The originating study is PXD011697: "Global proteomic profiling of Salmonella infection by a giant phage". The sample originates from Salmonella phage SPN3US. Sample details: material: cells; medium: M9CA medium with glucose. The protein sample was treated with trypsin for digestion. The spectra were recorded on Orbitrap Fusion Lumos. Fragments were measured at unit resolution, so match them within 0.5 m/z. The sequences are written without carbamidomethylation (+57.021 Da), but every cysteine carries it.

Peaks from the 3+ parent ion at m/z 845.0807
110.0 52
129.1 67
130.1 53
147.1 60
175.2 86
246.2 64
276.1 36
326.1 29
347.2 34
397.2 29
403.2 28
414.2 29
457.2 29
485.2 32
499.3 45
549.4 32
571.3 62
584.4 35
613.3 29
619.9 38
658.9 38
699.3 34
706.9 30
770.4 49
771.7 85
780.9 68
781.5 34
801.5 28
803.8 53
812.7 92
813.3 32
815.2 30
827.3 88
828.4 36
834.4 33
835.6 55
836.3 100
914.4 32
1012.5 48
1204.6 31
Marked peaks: y1 +K 147.1; y2 +V 246.2; y5 +PID 571.3; y6 +K 699.3; y7 +A 770.4; y17++ 914.4; b3 +M(ox)AG 276.1; y1-H2O 129.1; y4-NH3 457.2
Leading candidate: M(ox)AGMAIDGKDKGEAENEAKPIDVK
Match probability: 0.70
Other contenders: MAGM(ox)AIDGKDKGEAENEAKPIDVK 0.15
Same sequence; the site is what is uncertain.